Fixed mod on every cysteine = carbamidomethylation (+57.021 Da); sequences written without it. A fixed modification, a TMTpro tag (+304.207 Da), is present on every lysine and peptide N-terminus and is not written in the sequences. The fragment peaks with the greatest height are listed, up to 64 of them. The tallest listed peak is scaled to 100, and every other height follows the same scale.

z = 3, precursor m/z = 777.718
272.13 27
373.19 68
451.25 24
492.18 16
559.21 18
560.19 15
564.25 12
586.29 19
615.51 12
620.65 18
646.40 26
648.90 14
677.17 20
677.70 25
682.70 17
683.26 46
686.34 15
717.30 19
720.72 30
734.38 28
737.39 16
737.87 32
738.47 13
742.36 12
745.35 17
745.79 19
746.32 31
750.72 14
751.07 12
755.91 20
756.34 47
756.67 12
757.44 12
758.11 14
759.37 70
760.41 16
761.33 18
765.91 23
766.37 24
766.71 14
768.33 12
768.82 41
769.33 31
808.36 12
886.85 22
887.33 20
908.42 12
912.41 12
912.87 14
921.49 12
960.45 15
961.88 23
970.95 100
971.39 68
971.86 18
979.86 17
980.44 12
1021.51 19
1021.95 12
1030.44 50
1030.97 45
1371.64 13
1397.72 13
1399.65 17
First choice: TSSTCSNESLSVGGTSVTPR (90%)
PTMs: only the fixed ones
Elemental formula: C87[13C]7H160N26[15N]2O38S
Theoretical neutral mass: 2330.1345 Da
Intensity explained: 29%
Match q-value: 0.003
Taxon: Homo sapiens
Observed mass: 2330.132 Da
Order not shown by the fragments: T1-C5, S6-L10, S11-G13, G14-T15, S16-V17, P19-R20
Interpreted peaks:
b17-H2O^2+ 970.95
y3 373.19
b18^2+ 1030.44
y15^2+ 746.32
y2 272.13
b15^2+ 886.85
y7 717.30
b18-H2O^2+ 1021.51
y5 559.21
b17^2+ 979.86
y10 960.45
b10^2+ 686.34
b10 1371.64
b13^2+ 808.36
b16-H2O^2+ 921.49

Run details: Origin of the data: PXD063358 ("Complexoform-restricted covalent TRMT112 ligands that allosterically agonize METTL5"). The material is from Homo sapiens. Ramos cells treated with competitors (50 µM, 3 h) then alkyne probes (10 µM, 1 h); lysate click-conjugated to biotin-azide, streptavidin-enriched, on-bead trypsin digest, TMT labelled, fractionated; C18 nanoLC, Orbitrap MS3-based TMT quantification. Sample details: strain: Ramos; material: cells; extract: streptavidin enrichment of probe-labelled proteins (protein-directed ABPP); method: TMT multiplex, MS3, Orbitrap; multiplexed conditions: DMSO or competitors FWG-1A, FWG-1B, FWG-2A, FWG-2B (50 µM, 3 h) followed by alkyne probes FWG-3A, FWG-3B, FWG-4A, FWG-4B (10 µM, 1 h); fraction: 05. The digest was prepared with trypsin. Dissociation method: CID. Fragment masses are of low resolution, good to about 0.5 m/z.